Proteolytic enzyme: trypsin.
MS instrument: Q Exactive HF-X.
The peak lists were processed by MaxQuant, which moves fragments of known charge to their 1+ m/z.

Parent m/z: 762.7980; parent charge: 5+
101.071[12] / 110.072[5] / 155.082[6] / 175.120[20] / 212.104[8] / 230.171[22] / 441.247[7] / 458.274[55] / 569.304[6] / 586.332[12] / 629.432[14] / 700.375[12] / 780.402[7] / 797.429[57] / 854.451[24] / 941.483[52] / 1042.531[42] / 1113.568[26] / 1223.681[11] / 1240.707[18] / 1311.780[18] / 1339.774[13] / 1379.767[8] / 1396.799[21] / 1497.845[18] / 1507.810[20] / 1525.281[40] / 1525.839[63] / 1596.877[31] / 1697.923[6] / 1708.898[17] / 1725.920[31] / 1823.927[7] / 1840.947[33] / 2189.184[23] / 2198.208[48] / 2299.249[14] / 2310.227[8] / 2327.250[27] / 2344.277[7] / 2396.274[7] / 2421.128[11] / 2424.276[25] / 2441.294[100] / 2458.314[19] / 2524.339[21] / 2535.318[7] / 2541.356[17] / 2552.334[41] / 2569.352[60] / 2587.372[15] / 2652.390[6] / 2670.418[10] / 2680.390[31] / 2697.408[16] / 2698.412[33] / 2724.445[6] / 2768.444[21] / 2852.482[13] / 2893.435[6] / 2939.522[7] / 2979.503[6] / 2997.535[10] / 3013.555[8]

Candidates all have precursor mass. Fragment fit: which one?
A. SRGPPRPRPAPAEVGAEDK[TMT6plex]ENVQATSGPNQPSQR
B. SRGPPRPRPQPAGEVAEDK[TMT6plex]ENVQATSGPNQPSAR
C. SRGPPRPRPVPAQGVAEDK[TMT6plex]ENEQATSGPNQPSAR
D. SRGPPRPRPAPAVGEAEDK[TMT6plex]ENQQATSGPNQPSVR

Candidate D: SRGPPRPRPAPAVGEAEDK[TMT6plex]ENQQATSGPNQPSVR. Series b and y, matched ions: 9 for A, 1 for B, 2 for C and 23 for D.

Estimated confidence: 99%
Peak assignments: 2441.294 = b21; 1525.839 = b15; 2569.352 = b22; 797.429 = y7; 458.274 = y4; 941.483 = y9; 2198.208 = b19; 1042.531 = y10; 2552.334 = b22-NH3; 2698.412 = b23+i; 1840.947 = b18; 1596.877 = b16; 1725.920 = b17; 2680.390 = b23-NH3; 2327.250 = b20; 1113.568 = y11; 2424.276 = b21-NH3; 854.451 = y8; 230.171 = tag ion; 1396.799 = b14; 2768.444 = b24; 175.120 = y1; 1311.780 = a13; 1240.707 = b12; 1497.845 = a15; 2541.356 = a22; 1708.898 = b17-NH3; 2697.408 = b23; 2299.249 = a20; 2852.482 = b25-NH3; 1339.774 = b13; 586.332 = y5; 101.071 = imm. Q; 700.375 = y6; 1223.681 = b12-NH3; 3013.555 = b27; 2310.227 = b20-NH3; 1379.767 = b14-NH3; 212.104 = PN internal; 1823.927 = b18-NH3; 2939.522 = b26-NH3; 780.402 = y7-NH3; 441.247 = y4-NH3; 569.304 = y5-NH3; 155.082 = GP internal; 1697.923 = a17